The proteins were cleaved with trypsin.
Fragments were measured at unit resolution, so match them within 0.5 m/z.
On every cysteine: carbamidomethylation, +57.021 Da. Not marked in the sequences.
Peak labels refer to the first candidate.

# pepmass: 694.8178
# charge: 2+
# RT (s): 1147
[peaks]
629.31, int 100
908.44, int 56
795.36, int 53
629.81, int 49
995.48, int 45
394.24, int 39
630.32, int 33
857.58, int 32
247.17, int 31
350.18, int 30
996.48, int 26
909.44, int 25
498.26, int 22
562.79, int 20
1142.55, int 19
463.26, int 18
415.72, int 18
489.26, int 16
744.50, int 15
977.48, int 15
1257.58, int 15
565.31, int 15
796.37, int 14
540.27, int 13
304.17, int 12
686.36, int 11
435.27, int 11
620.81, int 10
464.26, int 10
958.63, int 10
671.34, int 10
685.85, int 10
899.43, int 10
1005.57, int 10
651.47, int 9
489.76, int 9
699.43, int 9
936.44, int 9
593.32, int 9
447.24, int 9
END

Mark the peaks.
247.17 → y2
304.17 → b3-H2O
394.24 → y3
463.26 → y4-H2O
498.26 → b9++
565.31 → b5
629.31 → b11++
685.85 → parent-H2O++
795.36 → b7
796.37 → b7 iso1
908.44 → b8
909.44 → b8 iso1
977.48 → b9-H2O
995.48 → b9
996.48 → b9 iso1
1142.55 → b10
1257.58 → b11

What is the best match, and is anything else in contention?
FSSSRDDISFDI 99%

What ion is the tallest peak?
Identity of m/z 629.31: b11++ - the first 11 residues (FSSSRDDISFD), charge 2+.

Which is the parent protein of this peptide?
Phospholipid-transporting ATPase DRS2 (DRS2, P39524), residues 1344 to 1355.

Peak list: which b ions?
b5, b7, b8, b9, b10 and b11.

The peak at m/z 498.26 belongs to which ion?
Peak at m/z 498.26, assigned b9++: the first 9 residues (FSSSRDDIS), charge 2+.